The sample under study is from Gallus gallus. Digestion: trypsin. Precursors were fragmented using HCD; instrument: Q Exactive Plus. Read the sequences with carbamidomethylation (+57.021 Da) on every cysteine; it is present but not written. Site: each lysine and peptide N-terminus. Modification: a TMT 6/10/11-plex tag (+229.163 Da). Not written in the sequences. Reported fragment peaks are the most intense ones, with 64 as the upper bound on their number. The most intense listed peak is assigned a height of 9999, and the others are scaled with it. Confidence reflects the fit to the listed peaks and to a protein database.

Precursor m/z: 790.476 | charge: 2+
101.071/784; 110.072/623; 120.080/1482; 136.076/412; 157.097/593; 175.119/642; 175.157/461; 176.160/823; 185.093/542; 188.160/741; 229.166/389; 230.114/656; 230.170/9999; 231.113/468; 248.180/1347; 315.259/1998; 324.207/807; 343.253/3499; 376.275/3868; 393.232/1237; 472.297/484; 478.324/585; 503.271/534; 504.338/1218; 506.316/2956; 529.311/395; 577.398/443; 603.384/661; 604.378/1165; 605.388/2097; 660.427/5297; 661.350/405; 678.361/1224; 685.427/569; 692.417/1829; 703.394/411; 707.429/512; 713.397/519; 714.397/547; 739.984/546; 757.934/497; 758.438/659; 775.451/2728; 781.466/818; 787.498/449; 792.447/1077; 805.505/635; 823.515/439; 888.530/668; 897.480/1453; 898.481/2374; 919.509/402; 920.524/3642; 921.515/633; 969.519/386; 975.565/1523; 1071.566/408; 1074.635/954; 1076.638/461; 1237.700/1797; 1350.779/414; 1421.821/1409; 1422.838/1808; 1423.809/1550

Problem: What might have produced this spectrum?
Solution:
  IYVSLN[Deamidated]GVQK (0.99)

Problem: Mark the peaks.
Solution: imm Q = 101.071, imm Y = 136.076, int GV = 157.097, cleaved tag = 230.170, a1 = 315.259, b1 = 343.253, y1 = 376.275, a2 = 478.324, y2 = 504.338, b2 = 506.316, y8-NH3(2+) = 529.311, a3 = 577.398, b3 = 605.388, y4 = 660.427, b4 = 692.417, y5-NH3 = 758.438, y5 = 775.451, p-H2O(2+) = 781.466, b5-H2O = 787.498, b5 = 805.505, y6 = 888.530, b6 = 920.524, y7 = 975.565, y8 = 1074.635, b8 = 1076.638, y9 = 1237.700